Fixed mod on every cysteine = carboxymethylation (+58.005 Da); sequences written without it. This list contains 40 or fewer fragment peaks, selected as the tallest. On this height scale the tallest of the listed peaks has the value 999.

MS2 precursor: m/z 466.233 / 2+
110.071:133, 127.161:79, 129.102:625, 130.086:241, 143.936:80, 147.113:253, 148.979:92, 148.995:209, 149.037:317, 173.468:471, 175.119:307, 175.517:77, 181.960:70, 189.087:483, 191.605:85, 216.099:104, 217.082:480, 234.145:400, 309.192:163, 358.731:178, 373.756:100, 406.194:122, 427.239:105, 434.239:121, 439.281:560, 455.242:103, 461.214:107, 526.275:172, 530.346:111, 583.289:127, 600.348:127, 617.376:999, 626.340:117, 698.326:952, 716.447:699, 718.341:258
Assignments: 147.113 y1 +K, 234.145 y2 +S, 406.194 y4 +GD, 455.242 b4, 526.275 b5 +A, 583.289 b6 +G, 698.326 b7 +D, 129.102 y1-H2O, 130.086 y1-NH3, 427.239 a4
Candidate: (fo)-RGNVAGDSK
Confidence: 50%
Other candidates: none close
Neutral mass: 930.451 Da

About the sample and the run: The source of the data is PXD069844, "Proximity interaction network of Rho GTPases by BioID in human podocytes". Sample organism: Homo sapiens. The sample: material: immortalized podocytes, streptavidin pulldown; treatment: BioID bait Rac1; genotype: nucleotide-free mutant. Proteolysis was carried out with trypsin. The instrument was Orbitrap Fusion.